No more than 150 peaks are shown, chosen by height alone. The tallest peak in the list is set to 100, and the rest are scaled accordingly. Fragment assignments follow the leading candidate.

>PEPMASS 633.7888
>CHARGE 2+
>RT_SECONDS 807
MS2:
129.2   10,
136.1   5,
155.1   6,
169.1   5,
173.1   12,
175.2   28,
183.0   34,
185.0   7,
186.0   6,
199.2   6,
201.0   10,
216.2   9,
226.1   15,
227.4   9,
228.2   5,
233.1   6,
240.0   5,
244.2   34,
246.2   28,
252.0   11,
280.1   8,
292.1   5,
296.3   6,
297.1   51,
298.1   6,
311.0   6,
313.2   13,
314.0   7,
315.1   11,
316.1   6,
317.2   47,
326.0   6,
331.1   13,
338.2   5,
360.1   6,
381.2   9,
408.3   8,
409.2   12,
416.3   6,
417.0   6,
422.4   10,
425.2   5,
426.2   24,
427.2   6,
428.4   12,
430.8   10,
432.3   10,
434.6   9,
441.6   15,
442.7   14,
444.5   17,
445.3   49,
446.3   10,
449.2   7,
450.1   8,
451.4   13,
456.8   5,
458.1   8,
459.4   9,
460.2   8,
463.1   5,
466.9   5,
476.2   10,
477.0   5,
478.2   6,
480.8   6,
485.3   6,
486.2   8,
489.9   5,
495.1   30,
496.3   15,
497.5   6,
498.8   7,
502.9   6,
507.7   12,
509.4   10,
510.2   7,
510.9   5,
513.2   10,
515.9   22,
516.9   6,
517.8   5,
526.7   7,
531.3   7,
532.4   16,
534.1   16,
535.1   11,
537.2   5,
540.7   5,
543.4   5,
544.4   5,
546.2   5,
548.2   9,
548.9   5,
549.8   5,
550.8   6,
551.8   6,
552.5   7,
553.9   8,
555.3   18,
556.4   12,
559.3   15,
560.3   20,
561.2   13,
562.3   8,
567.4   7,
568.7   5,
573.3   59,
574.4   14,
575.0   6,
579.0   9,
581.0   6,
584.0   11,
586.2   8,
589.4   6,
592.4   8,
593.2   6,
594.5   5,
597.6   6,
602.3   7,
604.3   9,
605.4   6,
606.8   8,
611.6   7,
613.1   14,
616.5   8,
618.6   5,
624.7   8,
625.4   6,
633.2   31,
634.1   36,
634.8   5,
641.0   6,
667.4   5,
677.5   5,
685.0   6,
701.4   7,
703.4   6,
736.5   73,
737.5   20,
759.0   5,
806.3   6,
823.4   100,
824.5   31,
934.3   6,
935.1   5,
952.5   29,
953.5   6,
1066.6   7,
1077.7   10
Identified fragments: 823.4 = y7, 736.5 = y6, 573.3 = y5, 445.3 = y4, 317.2 = y3, 183.0 = b2-H2O, 824.5 = y7 isotope, 952.5 = y8, 175.2 = y1, 246.2 = y2, 426.2 = b4-H2O, 737.5 = y6 isotope, 574.4 = y5 isotope, 173.1 = a2, 315.1 = b3, 446.3 = y4 isotope, 513.2 = b5-H2O, 201.0 = b2, 1066.6 = y9, 531.3 = b5, 953.5 = y8 isotope, 416.3 = a4, 136.1 = imm(Y)
Peptide matches:
  EANESYQQAAR (high, 99%)
Mods: none; Chemical formula: C51H79N17O21; Monoisotopic mass: 1265.5636 Da; Cleavages seen: 9 of 10

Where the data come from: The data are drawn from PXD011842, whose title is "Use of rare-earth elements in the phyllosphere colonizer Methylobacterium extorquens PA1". The material is from Methylorubrum extorquens PA1. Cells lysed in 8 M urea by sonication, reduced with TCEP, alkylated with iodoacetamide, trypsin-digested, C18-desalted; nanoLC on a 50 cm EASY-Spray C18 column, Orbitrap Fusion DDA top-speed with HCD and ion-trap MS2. Experimental condition: strain: PA1; material: bacterial cells. The enzyme used for digestion was trypsin. The measurements used Orbitrap Fusion as the mass spectrometer and HCD for fragmentation. Fragments were measured at unit resolution, so match them within 0.5 m/z.